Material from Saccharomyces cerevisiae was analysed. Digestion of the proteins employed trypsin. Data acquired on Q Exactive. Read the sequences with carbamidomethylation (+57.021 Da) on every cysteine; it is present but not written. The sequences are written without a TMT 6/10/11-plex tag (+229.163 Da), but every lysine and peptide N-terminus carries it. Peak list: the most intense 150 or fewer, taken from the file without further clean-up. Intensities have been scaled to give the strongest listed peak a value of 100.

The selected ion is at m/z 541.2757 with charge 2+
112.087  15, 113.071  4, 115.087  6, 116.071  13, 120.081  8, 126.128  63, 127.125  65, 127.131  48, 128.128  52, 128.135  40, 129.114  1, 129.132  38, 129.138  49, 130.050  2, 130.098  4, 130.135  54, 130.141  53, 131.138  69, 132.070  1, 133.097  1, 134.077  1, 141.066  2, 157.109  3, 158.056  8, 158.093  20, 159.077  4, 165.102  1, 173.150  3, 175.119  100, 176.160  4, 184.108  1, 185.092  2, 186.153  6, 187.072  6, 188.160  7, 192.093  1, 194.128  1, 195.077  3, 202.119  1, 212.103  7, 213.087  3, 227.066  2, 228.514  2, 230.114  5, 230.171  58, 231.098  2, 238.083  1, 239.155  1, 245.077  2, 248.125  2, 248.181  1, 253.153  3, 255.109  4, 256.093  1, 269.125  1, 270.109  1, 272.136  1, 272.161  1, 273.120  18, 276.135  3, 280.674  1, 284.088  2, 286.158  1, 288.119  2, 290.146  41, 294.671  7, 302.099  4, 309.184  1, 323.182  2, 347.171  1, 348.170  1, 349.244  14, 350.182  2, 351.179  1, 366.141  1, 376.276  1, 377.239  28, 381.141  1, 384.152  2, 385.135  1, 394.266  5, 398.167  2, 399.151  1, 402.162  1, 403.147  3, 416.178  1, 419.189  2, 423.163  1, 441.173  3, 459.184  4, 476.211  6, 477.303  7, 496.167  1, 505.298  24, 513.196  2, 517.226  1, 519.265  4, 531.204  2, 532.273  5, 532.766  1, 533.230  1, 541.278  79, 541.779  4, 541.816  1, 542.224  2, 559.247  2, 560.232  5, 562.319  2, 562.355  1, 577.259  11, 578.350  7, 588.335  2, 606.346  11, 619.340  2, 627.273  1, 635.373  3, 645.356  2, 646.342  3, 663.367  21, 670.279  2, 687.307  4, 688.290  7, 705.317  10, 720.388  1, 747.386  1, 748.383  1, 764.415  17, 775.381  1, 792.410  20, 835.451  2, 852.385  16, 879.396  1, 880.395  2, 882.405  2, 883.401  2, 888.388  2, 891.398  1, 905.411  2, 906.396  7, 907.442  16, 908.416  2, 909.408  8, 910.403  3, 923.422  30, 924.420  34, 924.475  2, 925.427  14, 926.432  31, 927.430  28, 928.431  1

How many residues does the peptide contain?
Residue count: 7.

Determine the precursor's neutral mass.
Computed: 1080.537 Da. Method: (m/z − 1.00728) × 2.

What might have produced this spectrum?
FQTGEDR
Match confidence: confident
Lower-ranked matches: n/a

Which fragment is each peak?
175.119: y1 | 541.278: prec++ | 131.138: reporter ion | 127.125: reporter ion | 126.128: reporter ion | 230.171: intact tag | 130.135: reporter ion | 130.141: reporter ion | 128.128: reporter ion | 129.138: reporter ion | 127.131: reporter ion | 290.146: y2 | 128.135: reporter ion | 129.132: reporter ion | 377.239: b1 | 505.298: b2 | 663.367: b4 | 792.410: b5 | 158.093: y1-NH3 | 273.120: y2-NH3 | 764.415: a5 | 907.442: b6 | 112.087: immonium R-NH3 | 349.244: a1 | 577.259: y5 | 606.346: b3 | 705.317: y6 | 120.081: immonium F | 578.350: a3 | 477.303: a2 | 688.290: y6-NH3 | 212.103: internal QT-H2O | 187.072: internal GE | 476.211: y4 | 230.114: internal QT | 560.232: y5-NH3 | 532.273: prec-H2O++ | 159.077: internal TG | 459.184: y4-NH3 | 302.099: internal GED | 541.779: prec++ isotope | 687.307: y6-H2O | 403.147: internal TGED | 646.342: b4-NH3 | 157.109: y1-H2O | 635.373: a4 | 288.119: internal TGE | 245.077: internal ED | 645.356: b4-H2O | 588.335: b3-H2O | 284.088: internal GED-H2O | 141.066: internal TG-H2O | 559.247: y5-H2O | 227.066: internal ED-H2O | 419.189: y3 | 202.119: internal QT-CO | 775.381: b5-NH3 | 416.178: internal QTGE | 402.162: y3-NH3 | 272.136: y2-H2O | 129.114: immonium R | 532.766: prec-NH3++ | 270.109: internal TGE-H2O

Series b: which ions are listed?
b1, b2, b3, b4, b5 and b6.

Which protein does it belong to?
Elongation factor 3A (YEF3, P16521), residues 760 to 766; it is shared, with other genes numbering 1.

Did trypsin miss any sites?
No, none.

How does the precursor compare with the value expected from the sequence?
The theoretical m/z is 541.2774, which gives an error of -3.2 ppm.